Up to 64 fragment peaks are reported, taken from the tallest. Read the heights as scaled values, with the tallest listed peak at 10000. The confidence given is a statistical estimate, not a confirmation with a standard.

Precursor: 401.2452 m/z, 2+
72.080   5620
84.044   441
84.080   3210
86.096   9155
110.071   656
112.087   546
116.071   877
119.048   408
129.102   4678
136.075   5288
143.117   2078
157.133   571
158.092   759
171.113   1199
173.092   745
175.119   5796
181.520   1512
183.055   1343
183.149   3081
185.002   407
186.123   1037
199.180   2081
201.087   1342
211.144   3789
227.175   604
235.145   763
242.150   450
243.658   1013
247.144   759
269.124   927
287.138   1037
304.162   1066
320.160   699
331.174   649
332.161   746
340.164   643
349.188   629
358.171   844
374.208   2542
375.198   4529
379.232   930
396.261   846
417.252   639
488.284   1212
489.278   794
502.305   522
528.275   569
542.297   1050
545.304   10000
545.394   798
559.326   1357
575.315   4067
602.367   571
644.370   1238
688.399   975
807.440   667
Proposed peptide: LLSAELR
Reliability: 65%
Other candidates: ILDTLAR, probability 20%; LLAELSR, probability 10%
More than one peptide fits the precursor and some of the fragments.
Measured neutral mass: 800.476 Da
What each peak is (top candidate): 175.119 [y1], 417.252 [y3], 488.284 [y4], 575.315 [y5], 688.399 [y6], 227.175 [b2], 158.092 [y1-NH3], 199.180 [a2], 84.044 [E-H2O immonium], 86.096 [L/I immonium], 112.087 [R-NH3 immonium]
Looks chimeric with: GKPLYVGLAER (3+), giving 186.123 [b2], 304.162 [y2], 375.198 [y3], 396.261 [b4], 545.304 [y5], 559.326 [b5], 644.370 [y6], 807.440 [y7]

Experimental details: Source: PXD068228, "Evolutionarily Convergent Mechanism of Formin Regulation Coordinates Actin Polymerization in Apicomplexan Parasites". The biological material was derived from Toxoplasma gondii ME49. Sample conditions: strain: ME49; extract: in-gel tryptic digest. Digestion of the proteins employed trypsin. The measurements were made on Orbitrap Eclipse.